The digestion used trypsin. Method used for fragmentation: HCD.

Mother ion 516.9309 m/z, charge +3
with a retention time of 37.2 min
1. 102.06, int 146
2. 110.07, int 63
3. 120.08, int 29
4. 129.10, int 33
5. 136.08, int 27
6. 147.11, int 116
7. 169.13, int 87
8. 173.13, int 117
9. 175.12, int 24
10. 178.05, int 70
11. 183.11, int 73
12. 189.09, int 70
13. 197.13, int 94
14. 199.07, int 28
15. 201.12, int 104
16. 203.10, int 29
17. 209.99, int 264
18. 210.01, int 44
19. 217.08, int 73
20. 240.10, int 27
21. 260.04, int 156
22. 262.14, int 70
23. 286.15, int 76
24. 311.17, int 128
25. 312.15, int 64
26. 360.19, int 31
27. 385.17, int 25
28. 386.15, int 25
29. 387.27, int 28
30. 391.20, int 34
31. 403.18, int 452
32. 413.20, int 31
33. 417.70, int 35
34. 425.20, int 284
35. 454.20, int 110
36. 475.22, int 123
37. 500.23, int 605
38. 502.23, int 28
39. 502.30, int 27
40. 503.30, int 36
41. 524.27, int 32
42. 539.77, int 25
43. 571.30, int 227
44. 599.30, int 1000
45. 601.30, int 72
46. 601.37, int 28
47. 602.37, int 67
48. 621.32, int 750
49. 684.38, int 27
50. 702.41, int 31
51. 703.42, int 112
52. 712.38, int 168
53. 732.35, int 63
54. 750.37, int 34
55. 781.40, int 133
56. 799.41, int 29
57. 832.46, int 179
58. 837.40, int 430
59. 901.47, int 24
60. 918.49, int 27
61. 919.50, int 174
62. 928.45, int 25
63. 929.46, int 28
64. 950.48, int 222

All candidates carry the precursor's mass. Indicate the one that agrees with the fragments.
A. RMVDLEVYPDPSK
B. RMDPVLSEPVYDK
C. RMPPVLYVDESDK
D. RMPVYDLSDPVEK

Candidate B. Matched b and y ions per candidate: 2 for A, 15 for B, 2 for C and 1 for D.

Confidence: 99%
Fragment assignments: 599.30 is b5, 621.32 is y5, 500.23 is b4, 403.18 is b3, 837.40 is y7, 425.20 is y3, 571.30 is a5, 950.48 is y8, 712.38 is b6, 102.06 is imm. E, 781.40 is b7-H2O, 311.17 is y5^2+, 475.22 is int PVYD, 173.13 is int LS-CO, 147.11 is y1, 201.12 is int LS, 197.13 is int PV, 169.13 is int PV-CO, 183.11 is int LS-H2O, 217.08 is int SE, 262.14 is y2, 189.09 is int SE-CO, 312.15 is int DPV, 732.35 is y6-H2O, 750.37 is y6, 391.20 is b7-H2O^2+, 129.10 is y1-H2O, 524.27 is y4, 360.19 is int PVY, 413.20 is int SEPV, 799.41 is b7, 199.07 is int SE-H2O, 929.46 is b8 M+1, 684.38 is a6, 136.08 is imm. Y, 928.45 is b8, 385.17 is b3-H2O, 386.15 is b3-NH3